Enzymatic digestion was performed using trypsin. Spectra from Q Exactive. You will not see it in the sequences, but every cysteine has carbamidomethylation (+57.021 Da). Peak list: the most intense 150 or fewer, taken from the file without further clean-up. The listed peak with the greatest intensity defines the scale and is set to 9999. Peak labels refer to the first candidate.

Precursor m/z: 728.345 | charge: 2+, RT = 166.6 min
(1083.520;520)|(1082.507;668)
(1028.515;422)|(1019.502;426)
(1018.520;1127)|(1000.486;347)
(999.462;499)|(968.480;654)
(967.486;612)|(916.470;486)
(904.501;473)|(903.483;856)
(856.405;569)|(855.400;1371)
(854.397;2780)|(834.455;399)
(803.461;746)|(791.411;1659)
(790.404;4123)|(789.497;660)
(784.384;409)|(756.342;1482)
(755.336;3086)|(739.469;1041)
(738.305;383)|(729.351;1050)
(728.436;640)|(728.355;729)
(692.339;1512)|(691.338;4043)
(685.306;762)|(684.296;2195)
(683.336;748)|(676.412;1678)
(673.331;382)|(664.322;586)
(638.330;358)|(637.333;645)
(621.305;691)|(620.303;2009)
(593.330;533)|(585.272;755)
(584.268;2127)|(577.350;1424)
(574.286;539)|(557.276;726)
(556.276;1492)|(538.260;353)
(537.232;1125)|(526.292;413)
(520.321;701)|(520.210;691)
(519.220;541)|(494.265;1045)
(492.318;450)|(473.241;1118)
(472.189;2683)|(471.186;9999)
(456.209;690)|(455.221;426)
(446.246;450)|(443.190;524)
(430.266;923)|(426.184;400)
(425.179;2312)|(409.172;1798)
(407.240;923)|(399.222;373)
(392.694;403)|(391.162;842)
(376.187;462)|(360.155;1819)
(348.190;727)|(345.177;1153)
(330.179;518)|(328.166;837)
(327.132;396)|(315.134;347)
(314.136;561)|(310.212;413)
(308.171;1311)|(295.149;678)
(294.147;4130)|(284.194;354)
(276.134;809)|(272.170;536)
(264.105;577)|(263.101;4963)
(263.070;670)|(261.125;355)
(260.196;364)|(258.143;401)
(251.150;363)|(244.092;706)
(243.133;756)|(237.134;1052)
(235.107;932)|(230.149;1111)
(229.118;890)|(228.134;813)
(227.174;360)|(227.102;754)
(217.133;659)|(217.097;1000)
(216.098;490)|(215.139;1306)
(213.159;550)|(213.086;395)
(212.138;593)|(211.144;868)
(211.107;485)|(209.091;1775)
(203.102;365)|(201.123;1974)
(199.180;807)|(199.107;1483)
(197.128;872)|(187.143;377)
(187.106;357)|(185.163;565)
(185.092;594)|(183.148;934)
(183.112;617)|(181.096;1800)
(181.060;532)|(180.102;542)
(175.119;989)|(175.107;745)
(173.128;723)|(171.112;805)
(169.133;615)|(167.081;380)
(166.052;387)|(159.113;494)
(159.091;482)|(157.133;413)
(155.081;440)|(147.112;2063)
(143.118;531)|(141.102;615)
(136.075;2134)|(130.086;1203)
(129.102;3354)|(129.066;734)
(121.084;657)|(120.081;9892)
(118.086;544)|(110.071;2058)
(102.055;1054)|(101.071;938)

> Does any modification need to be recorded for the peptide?
Yes. To report: oxidation on M11.

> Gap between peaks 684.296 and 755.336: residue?
A difference of 71.040 is observed; it matches alanine (A), residue mass 71.037.

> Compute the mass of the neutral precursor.
The calculation (m/z − 1.00728) × 2 returns 1454.675 Da.

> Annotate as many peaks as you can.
[(147.11, "y_1"), (294.15, "y_2"), (409.17, "y_3"), (537.23, "y_4"), (684.30, "y_5"), (755.34, "y_6"), (854.40, "y_7"), (967.49, "y_8"), (1082.51, "y_9"), (227.10, "b_2"), (129.10, "y_1-H2O"), (130.09, "y_1-NH3"), (230.15, "y_2-CH4SO"), (276.13, "y_2-H2O"), (345.18, "y_3-CH4SO"), (391.16, "y_3-H2O"), (519.22, "y_4-H2O"), (520.21, "y_4-NH3"), (620.30, "y_5-CH4SO"), (691.34, "y_6-CH4SO"), (738.31, "y_6-NH3"), (790.40, "y_7-CH4SO"), (903.48, "y_8-CH4SO"), (1018.52, "y_9-CH4SO"), (209.09, "b_2-H2O"), (471.19, "b_4-H2O"), (584.27, "b_5-H2O"), (683.34, "b_6-H2O"), (102.06, "a_1"), (199.11, "a_2"), (284.19, "internal IVA"), (360.16, "internal PFD"), (376.19, "internal FDI"), (399.22, "internal DIVA"), (101.07, "immonium Q"), (120.08, "immonium F"), (121.08, "immonium F M+1"), (295.15, "y_2 M+1"), (472.19, "b_4-H2O M+1"), (585.27, "b_5-H2O M+1"), (621.31, "y_5-CH4SO M+1"), (685.31, "y_5 M+1"), (692.34, "y_6-CH4SO M+1"), (756.34, "y_6 M+1"), (791.41, "y_7-CH4SO M+1"), (855.40, "y_7 M+1"), (856.41, "y_7 M+2"), (968.48, "y_8 M+1"), (1083.52, "y_9 M+1")]

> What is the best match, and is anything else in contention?
EPFDIVAFQDM(+15.99)K [0.99]

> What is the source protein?
Si:ch211-197h24.6 (si:ch211-197h24.6, E9QIZ1), residues 156 to 167.

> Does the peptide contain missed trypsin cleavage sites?
None.

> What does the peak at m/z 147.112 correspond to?
mz=147.112; ion=y_1; description=the last residue (K), charge 1+